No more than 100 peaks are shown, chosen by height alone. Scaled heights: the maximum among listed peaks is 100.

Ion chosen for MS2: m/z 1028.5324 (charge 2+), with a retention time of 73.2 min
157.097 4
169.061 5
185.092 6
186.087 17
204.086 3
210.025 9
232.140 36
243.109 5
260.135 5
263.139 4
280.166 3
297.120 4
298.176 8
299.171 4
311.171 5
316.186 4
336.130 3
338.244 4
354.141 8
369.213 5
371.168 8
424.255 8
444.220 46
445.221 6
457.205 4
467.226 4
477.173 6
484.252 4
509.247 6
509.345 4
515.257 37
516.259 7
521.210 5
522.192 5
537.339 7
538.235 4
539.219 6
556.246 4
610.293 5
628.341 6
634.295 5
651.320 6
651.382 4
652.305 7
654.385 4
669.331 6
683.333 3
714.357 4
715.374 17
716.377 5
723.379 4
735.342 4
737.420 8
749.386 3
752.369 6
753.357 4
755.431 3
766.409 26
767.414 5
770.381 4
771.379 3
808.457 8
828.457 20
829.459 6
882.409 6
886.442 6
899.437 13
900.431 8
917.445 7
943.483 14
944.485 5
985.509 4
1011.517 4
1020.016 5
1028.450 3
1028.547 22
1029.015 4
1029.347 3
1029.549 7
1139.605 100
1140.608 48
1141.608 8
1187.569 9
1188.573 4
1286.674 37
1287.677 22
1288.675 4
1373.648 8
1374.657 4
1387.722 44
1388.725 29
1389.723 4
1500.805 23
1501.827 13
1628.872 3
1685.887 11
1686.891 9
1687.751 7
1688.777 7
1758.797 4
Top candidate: GQGQGQLTFPVDLSIAPDGR
Confidence in the match: 99%
Modified residues: none | Monoisotopic mass: 2055.0385 Da | Precursor error: +5.7 ppm | Matched intensity: 67% | Bonds covered: 15 of 19 | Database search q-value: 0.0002 | From protein: Uncharacterized protein (PLOB_00014431, A0ABN8R3I6) | Protein's organism: Porites lobata | Measured neutral mass: 2055.050 Da | Order taken from the database: G1-Q2, P10-V11, P17-D18, G19-R20
Assigned peaks: 169.061 b2-NH3, 186.087 b2, 232.140 y2, 243.109 b3, 299.171 int. GQL, 354.141 b4-NH3, 369.213 int. SIAP, 371.168 b4, 444.220 y4, 445.221 y4 13C, 515.257 y5, 516.259 y5 13C, 538.235 b6-H2O, 539.219 b6-NH3, 556.246 b6, 628.341 y6, 651.320 b7-H2O, 652.305 b7-NH3, 669.331 b7, 715.374 y7, 716.377 y7 13C, 752.369 b8-H2O, 753.357 b8-NH3, 770.381 b8, 771.379 b8 13C, 828.457 y8, 829.459 y8 13C, 899.437 b9-H2O, 917.445 b9, 943.483 y9, 944.485 y9 13C, 1020.016 p-NH3++, 1139.605 y11, 1140.608 y11 13C, 1141.608 y11 13C2, 1286.674 y12, 1287.677 y12 13C, 1288.675 y12 13C2, 1387.722 y13, 1388.725 y13 13C, 1389.723 y13 13C2, 1500.805 y14, 1628.872 y15, 1685.887 y16, 1686.891 y16 13C

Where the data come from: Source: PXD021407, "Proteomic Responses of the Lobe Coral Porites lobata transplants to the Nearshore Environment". Sample species: Porites lobata. Coral host S9 fraction in 6 M urea, centrifuged to remove zooxanthellae; reduced, alkylated, trypsin-digested; nanoLC C18 (5-35% acetonitrile, 90 min) on Q Exactive, top-20 DDA, triplicate injections, QC every 5th injection. Sample details: material: coral fragment; extract: host S9 post-mitochondrial protein fraction, tryptic digest. Protease: trypsin. Which instrument and fragmentation? Q Exactive and HCD.